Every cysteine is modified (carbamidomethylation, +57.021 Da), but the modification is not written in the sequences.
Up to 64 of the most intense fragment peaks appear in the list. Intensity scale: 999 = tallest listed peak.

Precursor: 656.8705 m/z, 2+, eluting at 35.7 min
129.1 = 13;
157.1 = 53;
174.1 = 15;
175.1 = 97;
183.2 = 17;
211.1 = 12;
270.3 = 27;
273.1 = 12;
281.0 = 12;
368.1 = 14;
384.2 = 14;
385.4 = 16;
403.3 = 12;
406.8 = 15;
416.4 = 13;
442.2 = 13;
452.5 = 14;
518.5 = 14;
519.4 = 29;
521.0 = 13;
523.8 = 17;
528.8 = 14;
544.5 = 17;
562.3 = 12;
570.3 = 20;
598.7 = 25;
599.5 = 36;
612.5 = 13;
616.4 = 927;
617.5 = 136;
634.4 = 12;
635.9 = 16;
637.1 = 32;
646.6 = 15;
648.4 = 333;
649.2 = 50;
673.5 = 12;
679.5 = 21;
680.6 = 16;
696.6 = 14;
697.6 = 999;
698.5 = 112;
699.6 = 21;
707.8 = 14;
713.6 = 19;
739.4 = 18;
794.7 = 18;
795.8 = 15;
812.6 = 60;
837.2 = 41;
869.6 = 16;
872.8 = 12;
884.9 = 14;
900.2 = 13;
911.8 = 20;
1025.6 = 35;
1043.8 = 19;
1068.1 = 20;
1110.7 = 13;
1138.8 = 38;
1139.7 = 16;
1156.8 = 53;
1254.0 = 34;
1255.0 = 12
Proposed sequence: RLSSGDPVVNLR
P(correct): 99%
Explained intensity: 64% | Neutral mass: 1311.726 Da | Stretches of unproven order: L2-D6, P7-L11
Interpreted peaks: {"y1": 175.1, "y6": 697.6, "y11": 1156.8, "b6": 616.4, "y1-H2O": 157.1, "y6-H2O": 679.5, "b6-NH3": 599.5, "b6 M+1": 617.5, "y6 M+1": 698.5}

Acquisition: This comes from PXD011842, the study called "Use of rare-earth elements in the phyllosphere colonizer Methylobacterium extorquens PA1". Species sampled: Methylorubrum extorquens PA1. The sample: strain: PA1; material: bacterial cells. Digestion protease: trypsin. Which instrument and fragmentation? Orbitrap Fusion and HCD. Fragments were measured at unit resolution, so match them within 0.5 m/z.